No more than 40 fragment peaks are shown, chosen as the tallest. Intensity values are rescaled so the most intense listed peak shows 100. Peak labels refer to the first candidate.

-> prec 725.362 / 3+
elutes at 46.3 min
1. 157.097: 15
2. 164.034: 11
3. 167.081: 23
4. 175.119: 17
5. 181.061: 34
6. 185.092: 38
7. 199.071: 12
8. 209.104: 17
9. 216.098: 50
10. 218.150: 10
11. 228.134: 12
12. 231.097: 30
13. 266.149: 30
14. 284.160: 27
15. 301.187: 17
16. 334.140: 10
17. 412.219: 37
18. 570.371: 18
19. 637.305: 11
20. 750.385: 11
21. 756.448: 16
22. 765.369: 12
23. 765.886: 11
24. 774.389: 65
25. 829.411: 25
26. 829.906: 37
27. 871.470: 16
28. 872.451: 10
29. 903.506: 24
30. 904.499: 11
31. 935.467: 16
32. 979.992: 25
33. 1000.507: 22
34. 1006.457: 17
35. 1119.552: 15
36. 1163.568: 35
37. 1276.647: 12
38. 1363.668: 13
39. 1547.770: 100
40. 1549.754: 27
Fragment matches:
157.097,internal PS-CO
167.081,internal PS-H2O
185.092,internal PS
199.071,b2-NH3+
216.098,b2+
218.150,y2+
228.134,internal VQ
266.149,internal PSV-H2O
284.160,internal PSV
412.219,internal QPSV
570.371,y5+
774.389,y14++
829.411,y15-H2O++
829.906,y15-NH3++
871.470,y8+
979.992,y18++
1000.507,y9+
1163.568,y10+
1276.647,y11+
1547.770,y14+
Interpretation: SQPSVQPSSLYEDADRPVAK
Confidence: 99%
Mods: none | Elemental formula: C93H148N26O34 | Precursor neutral mass: 2173.064 Da

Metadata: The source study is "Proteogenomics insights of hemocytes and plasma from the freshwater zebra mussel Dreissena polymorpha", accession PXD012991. The sample was sourced from Dreissena polymorpha. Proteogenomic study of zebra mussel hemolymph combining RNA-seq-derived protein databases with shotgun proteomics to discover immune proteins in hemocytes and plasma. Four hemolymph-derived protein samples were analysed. The peptides come from proteins digested with trypsin. Recorded on Q Exactive.